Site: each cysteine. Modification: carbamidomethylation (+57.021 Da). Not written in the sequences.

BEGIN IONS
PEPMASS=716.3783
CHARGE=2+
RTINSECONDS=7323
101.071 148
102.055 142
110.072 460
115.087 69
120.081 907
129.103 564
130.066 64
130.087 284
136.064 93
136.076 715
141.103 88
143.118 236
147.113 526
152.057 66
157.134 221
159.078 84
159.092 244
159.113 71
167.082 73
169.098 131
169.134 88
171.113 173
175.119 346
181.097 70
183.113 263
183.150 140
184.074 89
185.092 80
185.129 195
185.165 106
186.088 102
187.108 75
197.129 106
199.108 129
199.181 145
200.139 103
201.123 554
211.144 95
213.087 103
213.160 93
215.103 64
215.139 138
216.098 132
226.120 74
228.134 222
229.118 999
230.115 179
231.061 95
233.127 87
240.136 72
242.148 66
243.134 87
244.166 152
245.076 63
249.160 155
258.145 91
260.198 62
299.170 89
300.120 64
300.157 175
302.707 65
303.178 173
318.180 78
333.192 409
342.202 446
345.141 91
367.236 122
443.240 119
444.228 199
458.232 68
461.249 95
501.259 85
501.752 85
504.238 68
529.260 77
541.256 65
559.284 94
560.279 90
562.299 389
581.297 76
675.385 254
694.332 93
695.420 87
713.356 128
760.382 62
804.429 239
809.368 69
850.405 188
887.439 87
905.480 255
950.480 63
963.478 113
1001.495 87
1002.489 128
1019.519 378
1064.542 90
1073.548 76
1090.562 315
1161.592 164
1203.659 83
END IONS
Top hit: LN(deam)LANTEITQWK
Confidence in the match: 0.98
Modified residues: deamidation on N2 | Formula: C64H102N16O21 | Calculated monoisotopic mass: 1430.7405 Da | Protein match: Paramyosin (unc-15, P10567) | Protein's organism: Caenorhabditis elegans | Stretches of unproven order: L1-N2
Explained peaks: 101.071 Imm-Q; 102.055 Imm-E; 129.103 y1-H2O; 130.087 y1-NH3; 147.113 y1; 159.092 Imm-W; 201.123 a2; 229.118 b2; 299.170 internal LAN; 300.157 internal N(deam)LA; 333.192 y2; 342.202 b3; 345.141 internal NTE; 443.240 y3-H2O; 444.228 y3-NH3; 461.249 y3; 501.259 y8-H2O²⁺; 501.752 y8-NH3²⁺; 562.299 y4; 675.385 y5; 804.429 y6; 905.480 y7; 1001.495 y8-H2O; 1002.489 y8-NH3; 1019.519 y8; 1073.548 y9-NH3; 1090.562 y9; 1203.659 y10

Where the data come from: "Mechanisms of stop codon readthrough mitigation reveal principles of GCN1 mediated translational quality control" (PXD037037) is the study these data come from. The study covers Caenorhabditis elegans and Homo sapiens. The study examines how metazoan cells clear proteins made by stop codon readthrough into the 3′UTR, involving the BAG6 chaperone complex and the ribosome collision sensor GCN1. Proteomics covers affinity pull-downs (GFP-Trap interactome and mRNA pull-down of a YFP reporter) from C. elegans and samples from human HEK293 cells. The protease used was trypsin. Spectra were acquired by HCD fragmentation; the instrument was Q Exactive HF.